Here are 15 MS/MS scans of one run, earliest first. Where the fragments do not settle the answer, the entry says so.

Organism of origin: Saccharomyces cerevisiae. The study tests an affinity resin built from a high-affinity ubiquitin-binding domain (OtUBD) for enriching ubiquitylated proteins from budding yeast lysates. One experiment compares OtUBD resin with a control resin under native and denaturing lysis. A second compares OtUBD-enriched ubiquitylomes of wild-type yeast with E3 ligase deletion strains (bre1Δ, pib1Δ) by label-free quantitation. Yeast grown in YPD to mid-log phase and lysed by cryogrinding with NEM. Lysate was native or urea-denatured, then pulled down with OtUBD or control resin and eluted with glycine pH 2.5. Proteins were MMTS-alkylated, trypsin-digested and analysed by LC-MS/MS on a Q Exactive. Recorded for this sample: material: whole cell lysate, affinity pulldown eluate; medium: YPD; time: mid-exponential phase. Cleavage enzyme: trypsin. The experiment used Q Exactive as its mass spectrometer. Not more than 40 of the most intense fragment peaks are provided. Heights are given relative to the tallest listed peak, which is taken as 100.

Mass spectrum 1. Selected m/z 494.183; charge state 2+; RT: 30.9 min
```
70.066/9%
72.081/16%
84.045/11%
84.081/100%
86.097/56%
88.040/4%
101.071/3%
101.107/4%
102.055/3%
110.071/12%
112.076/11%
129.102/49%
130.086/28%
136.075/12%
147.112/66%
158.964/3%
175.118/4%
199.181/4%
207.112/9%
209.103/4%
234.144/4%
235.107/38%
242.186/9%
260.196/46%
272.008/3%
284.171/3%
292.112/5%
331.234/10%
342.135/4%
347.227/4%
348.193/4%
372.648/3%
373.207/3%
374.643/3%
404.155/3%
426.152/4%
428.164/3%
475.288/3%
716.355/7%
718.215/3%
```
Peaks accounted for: none
Matches: unknown

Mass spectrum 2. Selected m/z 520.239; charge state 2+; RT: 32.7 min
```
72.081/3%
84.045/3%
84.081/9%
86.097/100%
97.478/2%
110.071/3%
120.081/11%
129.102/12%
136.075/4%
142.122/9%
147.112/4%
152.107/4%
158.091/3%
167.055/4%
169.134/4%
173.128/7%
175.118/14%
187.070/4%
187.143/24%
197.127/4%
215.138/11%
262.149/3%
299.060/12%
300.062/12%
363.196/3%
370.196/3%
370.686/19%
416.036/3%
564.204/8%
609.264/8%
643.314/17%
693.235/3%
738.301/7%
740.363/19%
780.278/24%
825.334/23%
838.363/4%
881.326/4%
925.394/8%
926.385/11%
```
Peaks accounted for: none
Matches: no reliable match

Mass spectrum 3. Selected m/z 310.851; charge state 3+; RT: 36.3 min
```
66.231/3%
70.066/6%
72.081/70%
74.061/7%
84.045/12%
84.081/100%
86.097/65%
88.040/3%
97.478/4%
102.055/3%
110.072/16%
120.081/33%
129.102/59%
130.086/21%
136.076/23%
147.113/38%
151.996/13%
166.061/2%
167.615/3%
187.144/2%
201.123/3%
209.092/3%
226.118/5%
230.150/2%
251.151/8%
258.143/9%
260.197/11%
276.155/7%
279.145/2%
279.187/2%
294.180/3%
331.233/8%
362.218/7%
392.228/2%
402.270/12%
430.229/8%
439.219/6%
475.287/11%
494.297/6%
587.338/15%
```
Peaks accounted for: 147.113 y1, 74.061 y1++, 276.155 y2, 439.219 y3, 129.102 y1-H2O, 130.086 y1-NH3, 258.143 y2-H2O, 362.218 b3-NH3, 84.045 immonium E-H2O, 84.081 immonium K-NH3, 86.097 immonium L/I, 102.055 immonium E, 110.072 immonium H, 136.076 immonium Y
Matches:
1) KIHLYEK: unlikely, 35%

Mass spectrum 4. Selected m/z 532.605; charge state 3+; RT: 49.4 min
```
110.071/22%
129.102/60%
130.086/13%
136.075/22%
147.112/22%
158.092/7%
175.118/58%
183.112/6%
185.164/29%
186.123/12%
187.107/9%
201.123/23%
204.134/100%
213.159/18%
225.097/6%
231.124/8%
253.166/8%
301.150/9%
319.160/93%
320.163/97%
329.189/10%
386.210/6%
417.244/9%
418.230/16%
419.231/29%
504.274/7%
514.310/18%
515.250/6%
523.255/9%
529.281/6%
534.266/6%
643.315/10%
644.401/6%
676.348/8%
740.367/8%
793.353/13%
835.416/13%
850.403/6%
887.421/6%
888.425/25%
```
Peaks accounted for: none
Matches: unidentified

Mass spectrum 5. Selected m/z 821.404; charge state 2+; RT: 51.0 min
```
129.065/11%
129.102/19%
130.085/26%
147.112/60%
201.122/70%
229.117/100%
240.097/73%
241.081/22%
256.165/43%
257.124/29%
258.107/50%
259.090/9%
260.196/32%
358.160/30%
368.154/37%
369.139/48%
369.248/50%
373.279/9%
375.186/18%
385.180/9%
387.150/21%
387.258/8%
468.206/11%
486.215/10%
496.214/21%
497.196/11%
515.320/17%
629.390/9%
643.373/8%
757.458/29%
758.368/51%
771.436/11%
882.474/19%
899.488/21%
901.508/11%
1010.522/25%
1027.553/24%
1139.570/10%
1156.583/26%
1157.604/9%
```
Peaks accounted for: none
Matches: unidentified

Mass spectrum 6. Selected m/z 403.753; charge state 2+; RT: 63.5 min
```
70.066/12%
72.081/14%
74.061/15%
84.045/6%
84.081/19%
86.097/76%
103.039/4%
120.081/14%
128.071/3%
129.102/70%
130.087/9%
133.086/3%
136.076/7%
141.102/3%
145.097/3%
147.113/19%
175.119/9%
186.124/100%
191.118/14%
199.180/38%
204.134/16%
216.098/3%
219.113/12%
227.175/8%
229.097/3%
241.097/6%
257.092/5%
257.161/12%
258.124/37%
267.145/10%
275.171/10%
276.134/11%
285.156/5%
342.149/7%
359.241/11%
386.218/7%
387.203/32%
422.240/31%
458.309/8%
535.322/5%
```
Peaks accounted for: none
Matches: not identified

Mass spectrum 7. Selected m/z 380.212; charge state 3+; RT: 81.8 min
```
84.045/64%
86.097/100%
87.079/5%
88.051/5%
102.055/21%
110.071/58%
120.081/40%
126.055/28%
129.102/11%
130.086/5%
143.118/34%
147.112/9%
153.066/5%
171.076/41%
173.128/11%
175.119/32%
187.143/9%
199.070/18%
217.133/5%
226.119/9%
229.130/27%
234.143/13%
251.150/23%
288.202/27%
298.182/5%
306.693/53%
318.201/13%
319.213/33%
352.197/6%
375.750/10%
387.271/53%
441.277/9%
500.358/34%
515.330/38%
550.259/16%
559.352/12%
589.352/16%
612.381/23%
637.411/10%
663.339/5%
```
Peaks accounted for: none
Matches: none found

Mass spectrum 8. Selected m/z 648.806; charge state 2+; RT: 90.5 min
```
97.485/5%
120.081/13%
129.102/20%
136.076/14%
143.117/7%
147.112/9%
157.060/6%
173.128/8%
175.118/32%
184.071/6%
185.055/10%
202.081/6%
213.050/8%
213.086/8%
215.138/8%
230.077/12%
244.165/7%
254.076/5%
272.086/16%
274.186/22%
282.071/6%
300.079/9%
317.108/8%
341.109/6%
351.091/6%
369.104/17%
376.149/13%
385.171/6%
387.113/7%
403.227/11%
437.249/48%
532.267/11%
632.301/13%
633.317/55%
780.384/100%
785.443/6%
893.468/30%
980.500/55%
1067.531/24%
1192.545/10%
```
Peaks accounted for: none
Matches: no confident match

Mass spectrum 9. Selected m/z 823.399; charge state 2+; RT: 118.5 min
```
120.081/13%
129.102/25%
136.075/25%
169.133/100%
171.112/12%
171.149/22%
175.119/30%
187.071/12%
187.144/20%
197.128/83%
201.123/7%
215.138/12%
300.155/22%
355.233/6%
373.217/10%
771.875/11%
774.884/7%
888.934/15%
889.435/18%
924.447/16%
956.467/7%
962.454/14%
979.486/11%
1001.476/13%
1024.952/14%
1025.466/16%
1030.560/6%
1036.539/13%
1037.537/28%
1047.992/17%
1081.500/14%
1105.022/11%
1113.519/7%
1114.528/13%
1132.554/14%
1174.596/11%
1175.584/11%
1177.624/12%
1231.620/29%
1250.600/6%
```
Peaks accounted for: none
Matches: unknown

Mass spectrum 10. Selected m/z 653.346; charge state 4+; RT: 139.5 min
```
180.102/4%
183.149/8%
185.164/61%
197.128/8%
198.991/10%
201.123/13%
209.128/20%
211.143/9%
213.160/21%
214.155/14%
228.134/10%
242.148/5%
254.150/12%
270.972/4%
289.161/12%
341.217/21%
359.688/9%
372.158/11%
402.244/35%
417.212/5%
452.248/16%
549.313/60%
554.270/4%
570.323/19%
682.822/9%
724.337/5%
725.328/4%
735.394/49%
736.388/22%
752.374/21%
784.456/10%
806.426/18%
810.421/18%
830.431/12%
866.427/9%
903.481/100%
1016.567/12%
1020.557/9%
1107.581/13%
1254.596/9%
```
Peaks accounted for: none
Matches: no reliable match

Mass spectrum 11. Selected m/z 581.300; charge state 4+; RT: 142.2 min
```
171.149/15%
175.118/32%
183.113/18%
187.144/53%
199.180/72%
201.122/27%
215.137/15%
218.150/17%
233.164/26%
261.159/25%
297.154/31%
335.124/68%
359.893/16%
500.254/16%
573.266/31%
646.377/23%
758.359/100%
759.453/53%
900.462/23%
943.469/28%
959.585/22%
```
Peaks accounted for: none
Matches: none found

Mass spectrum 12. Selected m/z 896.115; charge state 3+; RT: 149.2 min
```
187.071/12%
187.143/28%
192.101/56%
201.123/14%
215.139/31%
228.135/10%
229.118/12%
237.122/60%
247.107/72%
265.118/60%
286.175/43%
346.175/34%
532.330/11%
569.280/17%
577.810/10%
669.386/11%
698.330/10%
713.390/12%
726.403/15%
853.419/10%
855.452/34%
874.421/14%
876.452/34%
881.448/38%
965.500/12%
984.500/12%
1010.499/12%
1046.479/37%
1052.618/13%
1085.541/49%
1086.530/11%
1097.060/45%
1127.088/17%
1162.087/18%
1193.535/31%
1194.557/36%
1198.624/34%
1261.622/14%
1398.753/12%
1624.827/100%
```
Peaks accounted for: none
Matches: no peptide assigned

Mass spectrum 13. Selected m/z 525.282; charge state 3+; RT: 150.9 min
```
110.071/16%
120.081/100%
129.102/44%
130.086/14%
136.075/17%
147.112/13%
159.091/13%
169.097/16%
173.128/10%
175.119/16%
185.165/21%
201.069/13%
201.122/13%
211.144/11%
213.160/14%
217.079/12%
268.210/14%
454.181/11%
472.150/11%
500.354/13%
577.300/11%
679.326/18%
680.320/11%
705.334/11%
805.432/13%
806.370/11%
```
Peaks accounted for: none
Matches: none found

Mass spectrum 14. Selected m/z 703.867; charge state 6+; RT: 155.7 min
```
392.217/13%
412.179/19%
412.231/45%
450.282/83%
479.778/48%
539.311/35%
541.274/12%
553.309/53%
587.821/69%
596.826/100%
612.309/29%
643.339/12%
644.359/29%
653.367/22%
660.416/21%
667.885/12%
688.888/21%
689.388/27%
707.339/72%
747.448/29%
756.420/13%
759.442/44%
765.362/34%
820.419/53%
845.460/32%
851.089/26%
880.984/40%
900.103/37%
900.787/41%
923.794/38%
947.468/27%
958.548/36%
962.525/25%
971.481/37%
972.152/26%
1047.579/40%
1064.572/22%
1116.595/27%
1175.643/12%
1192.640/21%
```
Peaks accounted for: none
Matches: unassigned

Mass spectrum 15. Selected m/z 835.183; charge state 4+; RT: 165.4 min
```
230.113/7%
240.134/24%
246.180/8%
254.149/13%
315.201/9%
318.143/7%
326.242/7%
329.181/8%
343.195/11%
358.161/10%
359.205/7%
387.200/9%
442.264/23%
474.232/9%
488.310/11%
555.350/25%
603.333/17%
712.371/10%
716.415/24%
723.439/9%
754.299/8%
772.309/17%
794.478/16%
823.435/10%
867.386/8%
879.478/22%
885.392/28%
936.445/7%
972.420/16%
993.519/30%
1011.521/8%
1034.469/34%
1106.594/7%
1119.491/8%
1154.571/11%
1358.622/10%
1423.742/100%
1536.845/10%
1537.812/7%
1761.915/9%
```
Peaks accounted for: none
Matches: no confident match